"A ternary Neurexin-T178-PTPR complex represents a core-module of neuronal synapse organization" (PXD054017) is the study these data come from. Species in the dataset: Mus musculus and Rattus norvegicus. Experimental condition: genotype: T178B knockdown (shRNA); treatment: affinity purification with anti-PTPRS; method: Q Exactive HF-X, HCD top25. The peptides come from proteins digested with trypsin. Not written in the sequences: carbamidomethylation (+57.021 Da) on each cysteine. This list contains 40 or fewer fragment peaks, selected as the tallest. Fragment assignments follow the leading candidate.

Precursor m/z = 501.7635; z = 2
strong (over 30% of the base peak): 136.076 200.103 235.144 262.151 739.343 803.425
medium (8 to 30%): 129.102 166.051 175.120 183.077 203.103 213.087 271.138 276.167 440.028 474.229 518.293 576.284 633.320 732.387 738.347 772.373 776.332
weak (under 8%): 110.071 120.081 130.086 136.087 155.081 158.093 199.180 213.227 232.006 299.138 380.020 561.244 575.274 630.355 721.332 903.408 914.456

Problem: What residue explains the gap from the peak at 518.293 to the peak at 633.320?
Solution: The gap is 115.027, which matches aspartate (D), residue mass 115.027.

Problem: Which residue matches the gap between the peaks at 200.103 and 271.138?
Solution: Subtraction gives 71.035, which matches the residue mass of alanine (A) (71.037).

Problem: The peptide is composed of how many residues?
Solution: The peptide is 9 residues long.

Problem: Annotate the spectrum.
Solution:
y7	803.425
b2	200.103
y1	175.120
y5	633.320
y4	518.293
y6	732.387
b2-NH3	183.077
b3	271.138
y2	276.167
y8-NH3	914.456
y1-NH3	158.093

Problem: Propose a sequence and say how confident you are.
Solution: AQAVDIETR
ID confidence: secure

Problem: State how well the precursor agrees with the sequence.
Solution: m/z (calc) = 501.7644; error = -1.7 ppm.

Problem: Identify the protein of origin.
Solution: Cadherin-12 (Cdh12, Q5RJH3, Mus musculus), residues 129 to 137; the same sequence is also encoded elsewhere (other genes: 1).

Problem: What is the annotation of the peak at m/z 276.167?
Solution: Assignment for m/z 276.167: y2, i.e. the last 2 residues (TR), charge 1+.

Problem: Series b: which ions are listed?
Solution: b2 and b3.